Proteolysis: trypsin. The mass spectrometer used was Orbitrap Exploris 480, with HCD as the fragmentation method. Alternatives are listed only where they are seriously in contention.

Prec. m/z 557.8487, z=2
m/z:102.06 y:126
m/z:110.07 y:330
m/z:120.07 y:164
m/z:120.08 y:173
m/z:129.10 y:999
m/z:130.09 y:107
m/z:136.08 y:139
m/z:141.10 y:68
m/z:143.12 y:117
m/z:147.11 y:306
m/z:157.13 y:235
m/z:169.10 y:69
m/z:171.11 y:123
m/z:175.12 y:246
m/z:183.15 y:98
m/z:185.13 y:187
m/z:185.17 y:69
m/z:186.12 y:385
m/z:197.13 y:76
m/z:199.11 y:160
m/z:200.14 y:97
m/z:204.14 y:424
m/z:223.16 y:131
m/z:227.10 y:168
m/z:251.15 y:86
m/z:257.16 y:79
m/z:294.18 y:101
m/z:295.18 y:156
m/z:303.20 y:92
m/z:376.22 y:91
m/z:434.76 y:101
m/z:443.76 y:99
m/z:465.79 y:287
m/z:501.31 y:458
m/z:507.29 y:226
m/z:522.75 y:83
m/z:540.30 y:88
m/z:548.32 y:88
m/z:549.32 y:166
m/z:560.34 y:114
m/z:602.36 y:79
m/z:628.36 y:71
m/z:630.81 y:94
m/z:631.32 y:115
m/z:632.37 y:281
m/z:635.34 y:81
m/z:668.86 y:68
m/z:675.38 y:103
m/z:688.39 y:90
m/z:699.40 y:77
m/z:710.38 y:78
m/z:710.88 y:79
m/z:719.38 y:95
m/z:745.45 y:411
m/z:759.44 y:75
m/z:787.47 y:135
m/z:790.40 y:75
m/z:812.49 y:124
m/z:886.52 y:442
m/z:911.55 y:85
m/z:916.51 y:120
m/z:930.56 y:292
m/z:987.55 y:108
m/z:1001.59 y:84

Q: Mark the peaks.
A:
mz,ion
147.11,y1
204.14,y2
303.20,y3
632.37,y6
745.45,y7
930.56,y9
465.79,y9(2+)
1001.59,y10
501.31,y10(2+)
185.13,b2
699.40,b7
812.49,b8
911.55,b9
129.10,y1-18
130.09,y1-17
186.12,y2-18
157.13,a2
257.16,internal AGK
102.06,immonium E

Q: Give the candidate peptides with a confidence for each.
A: LAGKLSELVGK [high]

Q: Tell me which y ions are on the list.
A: y1, y2, y3, y6, y7, y9 and y10.

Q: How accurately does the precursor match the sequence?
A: m/z (calc) = 557.8452; error = +6.4 ppm.